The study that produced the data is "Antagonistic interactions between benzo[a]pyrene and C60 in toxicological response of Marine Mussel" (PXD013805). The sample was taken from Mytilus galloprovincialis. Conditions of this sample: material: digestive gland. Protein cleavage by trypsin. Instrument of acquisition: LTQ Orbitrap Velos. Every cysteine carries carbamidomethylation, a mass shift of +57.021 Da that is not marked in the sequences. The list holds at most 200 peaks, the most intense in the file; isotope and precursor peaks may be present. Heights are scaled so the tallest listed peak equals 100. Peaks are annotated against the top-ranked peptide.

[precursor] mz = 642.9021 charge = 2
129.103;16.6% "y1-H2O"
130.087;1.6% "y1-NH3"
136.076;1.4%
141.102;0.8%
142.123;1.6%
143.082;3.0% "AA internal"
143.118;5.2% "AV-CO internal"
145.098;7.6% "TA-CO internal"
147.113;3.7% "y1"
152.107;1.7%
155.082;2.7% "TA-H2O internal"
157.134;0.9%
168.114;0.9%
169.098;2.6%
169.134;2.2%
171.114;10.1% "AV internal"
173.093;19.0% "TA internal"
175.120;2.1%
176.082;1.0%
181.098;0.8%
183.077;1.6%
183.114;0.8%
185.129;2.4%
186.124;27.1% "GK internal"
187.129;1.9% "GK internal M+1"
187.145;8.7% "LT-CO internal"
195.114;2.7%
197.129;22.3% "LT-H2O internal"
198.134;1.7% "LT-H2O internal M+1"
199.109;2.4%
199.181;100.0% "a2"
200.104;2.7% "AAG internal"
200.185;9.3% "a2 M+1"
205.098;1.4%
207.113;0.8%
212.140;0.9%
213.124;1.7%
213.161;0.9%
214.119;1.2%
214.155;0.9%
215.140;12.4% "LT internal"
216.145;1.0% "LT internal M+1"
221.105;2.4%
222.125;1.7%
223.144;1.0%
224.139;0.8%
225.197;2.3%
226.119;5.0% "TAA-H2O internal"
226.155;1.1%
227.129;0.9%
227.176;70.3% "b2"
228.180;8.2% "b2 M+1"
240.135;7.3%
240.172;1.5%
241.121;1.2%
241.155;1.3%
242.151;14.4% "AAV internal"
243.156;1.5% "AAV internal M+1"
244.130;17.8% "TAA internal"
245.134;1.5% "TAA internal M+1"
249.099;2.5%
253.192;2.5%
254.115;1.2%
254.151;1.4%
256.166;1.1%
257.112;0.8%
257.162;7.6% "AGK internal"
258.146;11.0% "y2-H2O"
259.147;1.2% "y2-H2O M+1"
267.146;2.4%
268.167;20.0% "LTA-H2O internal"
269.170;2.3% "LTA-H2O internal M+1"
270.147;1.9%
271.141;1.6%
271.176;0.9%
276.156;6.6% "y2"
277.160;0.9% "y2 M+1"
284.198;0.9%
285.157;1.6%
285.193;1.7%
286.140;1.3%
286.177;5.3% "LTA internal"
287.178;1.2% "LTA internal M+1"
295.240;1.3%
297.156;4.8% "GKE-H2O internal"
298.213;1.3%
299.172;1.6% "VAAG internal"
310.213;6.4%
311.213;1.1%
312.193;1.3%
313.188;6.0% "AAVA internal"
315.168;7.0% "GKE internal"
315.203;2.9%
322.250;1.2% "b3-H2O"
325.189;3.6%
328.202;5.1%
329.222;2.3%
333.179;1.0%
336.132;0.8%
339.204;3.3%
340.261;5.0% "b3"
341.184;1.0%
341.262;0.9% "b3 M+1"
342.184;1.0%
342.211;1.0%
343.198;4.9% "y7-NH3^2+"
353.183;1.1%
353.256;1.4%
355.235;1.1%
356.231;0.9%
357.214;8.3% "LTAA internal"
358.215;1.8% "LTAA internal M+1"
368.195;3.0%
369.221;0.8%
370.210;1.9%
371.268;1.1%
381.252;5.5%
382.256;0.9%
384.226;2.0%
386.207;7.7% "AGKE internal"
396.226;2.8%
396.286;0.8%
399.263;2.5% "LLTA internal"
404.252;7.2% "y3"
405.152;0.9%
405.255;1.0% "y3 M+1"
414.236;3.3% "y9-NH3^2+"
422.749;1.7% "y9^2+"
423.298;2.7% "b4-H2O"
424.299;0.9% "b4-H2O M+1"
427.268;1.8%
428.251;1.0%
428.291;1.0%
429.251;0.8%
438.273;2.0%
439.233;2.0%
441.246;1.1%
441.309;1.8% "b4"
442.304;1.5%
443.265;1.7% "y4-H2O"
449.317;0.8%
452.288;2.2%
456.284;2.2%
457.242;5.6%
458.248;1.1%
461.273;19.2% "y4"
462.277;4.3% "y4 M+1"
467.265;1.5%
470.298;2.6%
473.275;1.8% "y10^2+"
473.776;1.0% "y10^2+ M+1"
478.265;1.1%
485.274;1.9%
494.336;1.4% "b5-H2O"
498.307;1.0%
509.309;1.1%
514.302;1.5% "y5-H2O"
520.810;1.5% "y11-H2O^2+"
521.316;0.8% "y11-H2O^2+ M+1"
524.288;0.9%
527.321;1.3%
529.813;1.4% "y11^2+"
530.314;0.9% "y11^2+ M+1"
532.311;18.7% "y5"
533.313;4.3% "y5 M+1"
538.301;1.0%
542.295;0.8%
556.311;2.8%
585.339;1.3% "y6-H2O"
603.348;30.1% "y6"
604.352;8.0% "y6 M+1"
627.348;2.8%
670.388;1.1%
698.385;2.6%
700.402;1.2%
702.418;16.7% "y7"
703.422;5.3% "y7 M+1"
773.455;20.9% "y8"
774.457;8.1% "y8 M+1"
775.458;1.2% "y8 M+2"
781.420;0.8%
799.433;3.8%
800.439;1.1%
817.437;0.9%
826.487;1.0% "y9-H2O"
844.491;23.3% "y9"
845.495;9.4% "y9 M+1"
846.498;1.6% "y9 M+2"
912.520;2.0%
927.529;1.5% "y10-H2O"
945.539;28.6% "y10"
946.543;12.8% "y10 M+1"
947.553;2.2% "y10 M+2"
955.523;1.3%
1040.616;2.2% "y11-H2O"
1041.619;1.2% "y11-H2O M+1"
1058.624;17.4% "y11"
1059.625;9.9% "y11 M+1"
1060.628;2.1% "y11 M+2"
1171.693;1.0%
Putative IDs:
  LLLTAAVAAGKEK	high
Elemental formula: C58H105N15O17
Theoretical neutral mass: 1283.7813 Da
Intensity explained: 80%
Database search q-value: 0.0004
Protein match: Chitinase (MGAL_10B011219, A0A8B6E560)
Protein positions: 441-453
Species: Mytilus galloprovincialis
Observed mass: 1283.790 Da
Order taken from the database: none